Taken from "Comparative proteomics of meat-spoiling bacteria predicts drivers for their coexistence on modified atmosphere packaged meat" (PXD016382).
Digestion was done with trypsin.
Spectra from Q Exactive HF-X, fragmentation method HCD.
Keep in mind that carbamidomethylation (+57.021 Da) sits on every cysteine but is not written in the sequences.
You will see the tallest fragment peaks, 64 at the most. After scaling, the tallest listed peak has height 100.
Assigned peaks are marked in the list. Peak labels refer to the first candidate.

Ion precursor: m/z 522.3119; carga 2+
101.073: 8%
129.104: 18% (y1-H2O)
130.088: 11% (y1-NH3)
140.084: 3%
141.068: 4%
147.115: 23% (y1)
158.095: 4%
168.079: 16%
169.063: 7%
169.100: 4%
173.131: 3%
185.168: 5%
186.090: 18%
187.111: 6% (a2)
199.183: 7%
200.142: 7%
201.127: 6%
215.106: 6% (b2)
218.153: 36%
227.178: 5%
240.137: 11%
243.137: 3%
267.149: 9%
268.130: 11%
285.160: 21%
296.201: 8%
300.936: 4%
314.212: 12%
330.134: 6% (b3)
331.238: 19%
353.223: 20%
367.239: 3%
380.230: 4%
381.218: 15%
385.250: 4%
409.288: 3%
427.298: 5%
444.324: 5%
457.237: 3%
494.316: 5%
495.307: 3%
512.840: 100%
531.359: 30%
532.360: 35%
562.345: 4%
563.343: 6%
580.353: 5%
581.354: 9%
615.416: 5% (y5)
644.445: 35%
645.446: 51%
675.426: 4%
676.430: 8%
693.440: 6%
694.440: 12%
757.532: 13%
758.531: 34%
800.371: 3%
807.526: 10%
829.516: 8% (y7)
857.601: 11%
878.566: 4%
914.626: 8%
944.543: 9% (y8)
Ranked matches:
  VDDVLEIIK | fairly high, 90%
Chemical formula: C47H82N10O16
Precursor error: +17.4 ppm
Backbone bonds with an ion: 5 of 8
Protein match: Signal transduction receptor, cyclic di-AMP binding (darA, A0A1D2KF89)
Location: 53-61
Protein's organism: Brochothrix thermosphacta
Residues the ladder does not order: L5-I8
Further peaks fit a co-eluting peptide: QGVILSIIAK (2+, m/z 521.34): 186.09 = b2, 218.15 = y2, 285.16 = b3, 331.24 = y3, 444.32 = y4, 531.36 = y5, 644.45 = y6, 757.53 = y7